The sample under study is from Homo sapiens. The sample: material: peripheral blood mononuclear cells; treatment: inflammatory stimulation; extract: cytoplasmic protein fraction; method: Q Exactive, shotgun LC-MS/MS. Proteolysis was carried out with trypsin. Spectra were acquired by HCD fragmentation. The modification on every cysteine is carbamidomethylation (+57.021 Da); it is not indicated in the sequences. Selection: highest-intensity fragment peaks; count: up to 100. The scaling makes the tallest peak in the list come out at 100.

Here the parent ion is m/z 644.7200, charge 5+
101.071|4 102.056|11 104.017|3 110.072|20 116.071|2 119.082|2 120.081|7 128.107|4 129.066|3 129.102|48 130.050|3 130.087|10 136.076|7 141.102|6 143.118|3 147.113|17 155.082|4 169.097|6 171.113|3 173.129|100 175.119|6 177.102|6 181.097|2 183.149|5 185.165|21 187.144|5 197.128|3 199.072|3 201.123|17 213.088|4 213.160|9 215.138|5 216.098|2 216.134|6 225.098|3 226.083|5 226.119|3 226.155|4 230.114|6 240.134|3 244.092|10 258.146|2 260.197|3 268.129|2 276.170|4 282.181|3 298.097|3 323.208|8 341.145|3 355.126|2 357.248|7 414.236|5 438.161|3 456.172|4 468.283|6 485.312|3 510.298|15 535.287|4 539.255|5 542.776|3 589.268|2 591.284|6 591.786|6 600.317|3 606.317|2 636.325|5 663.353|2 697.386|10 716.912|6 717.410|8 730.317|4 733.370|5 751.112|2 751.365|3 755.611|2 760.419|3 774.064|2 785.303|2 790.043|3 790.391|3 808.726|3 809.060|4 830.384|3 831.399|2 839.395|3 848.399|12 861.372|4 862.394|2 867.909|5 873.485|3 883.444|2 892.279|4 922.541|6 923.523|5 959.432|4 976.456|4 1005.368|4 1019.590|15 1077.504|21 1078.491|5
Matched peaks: 147.113 y1, 260.197 y2, 357.248 y3, 485.312 y4, 697.386 y6, 922.541 y8, 1019.590 y9, 510.298 y9^2, 716.912 y13^2, 606.317 y16^3, 201.123 b2, 129.102 y1-H2O, 130.087 y1-NH3, 468.283 y4-NH3, 173.129 a2, 323.208 int KPP, 341.145 int PDQ, 414.236 int PTSK, 535.287 int PPKPD, 101.071 imm(Q), 102.056 imm(E), 110.072 imm(H), 717.410 y13^2 isotope
Best candidate: SLENETLNKEEDCHSPTSKPPKPDQPLK at M+1 (probable)
Mods: only the fixed ones | Molecular formula: C136H220N38O50S | Monoisotopic mass: 3217.5561 Da | Explained intensity: 49% | Cleavages seen: 10 of 27 | Source protein: Eukaryotic translation initiation factor 4B (EIF4B, P23588) | Protein positions: 445-472 | Species: Homo sapiens | Precursor neutral mass: 3218.564 Da (M+1 peak) | Stretches of unproven order: S1-L2, E3-D12, C13-S15, P16-K19, P21-K22, P23-D24